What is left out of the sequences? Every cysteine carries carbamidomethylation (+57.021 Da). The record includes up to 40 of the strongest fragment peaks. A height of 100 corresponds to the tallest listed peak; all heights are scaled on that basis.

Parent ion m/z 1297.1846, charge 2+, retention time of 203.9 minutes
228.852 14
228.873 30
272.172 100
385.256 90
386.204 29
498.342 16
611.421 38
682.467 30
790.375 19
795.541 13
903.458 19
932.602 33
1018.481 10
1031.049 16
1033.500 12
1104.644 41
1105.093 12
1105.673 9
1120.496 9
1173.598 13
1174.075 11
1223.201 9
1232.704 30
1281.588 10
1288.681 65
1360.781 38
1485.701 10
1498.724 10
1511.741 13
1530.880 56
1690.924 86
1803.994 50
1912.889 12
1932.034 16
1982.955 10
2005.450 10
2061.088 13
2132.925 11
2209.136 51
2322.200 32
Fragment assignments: y2 +PR = 272.17; y3 +L = 385.26; y4 +I = 498.34; y5 +L = 611.42; y6 +A = 682.47; y7 +L = 795.54; y8 +H = 932.60; y10 +GD = 1104.64; y11 +Q = 1232.70; y12 +Q = 1360.78; y14 +GL = 1530.88; y15 +C = 1690.92; y16 +I = 1803.99; y17 +Q = 1932.03; y18 +E = 2061.09; y18^2 = 1031.05; b4 = 386.20; b7 +FEQ = 790.38; b8 +I = 903.46; b10 +CG = 1120.50; b18 = 1982.96; b20 +LI = 2209.14; b21 +L = 2322.20; parent-17^2 = 1288.68
Matches:
1. TANVFEQICGLQQGDHLALILPR: 0.99
Calculated monoisotopic mass: 2592.3482 Da
Precursor mass error: +2.5 ppm
Explained intensity: 82%
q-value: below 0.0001
Protein match: Acyl-coenzyme A synthetase ACSM1, mitochondrial (Acsm1, Q91VA0)
Location: 94-116
Organism: Mus musculus
Precursor neutral mass: 2592.355 Da

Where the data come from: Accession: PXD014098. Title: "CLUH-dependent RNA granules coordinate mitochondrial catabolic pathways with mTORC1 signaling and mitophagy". Biological source: Mus musculus. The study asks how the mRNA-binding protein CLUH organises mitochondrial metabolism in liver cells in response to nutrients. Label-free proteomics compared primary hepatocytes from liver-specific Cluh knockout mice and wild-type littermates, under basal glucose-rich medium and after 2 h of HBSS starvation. Experimental condition: material: primary hepatocytes; genotype: liver-specific Cluh knockout. Protease: trypsin. Note that the data were acquired on Q Exactive with HCD fragmentation.